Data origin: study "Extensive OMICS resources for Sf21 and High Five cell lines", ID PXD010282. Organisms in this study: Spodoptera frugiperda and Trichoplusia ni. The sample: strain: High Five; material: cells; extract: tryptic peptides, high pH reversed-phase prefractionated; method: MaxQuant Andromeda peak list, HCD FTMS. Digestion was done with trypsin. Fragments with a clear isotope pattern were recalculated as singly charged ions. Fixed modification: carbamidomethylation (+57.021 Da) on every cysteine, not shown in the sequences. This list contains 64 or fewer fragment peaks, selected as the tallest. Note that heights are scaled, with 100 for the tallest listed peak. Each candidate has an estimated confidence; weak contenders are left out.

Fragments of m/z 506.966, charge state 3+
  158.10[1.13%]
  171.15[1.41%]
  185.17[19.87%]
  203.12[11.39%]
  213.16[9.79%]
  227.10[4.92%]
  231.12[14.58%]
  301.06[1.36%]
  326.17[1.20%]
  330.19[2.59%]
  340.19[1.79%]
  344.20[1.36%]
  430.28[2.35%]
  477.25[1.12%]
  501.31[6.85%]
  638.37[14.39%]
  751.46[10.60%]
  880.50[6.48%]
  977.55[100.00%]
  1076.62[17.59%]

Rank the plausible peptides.
LVMVVPEIHALAAR (confident)

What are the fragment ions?
a2: 185.17
internal VM-28: 203.12
b2: 213.16
internal PE: 227.10
internal VM: 231.12
internal VPE: 326.17
internal VMV: 330.19
internal PEI: 340.19
b3: 344.20
y4: 430.28
internal PEIH: 477.25
y5: 501.31
y6: 638.37
y7: 751.46
y8: 880.50
y9: 977.55
y10: 1076.62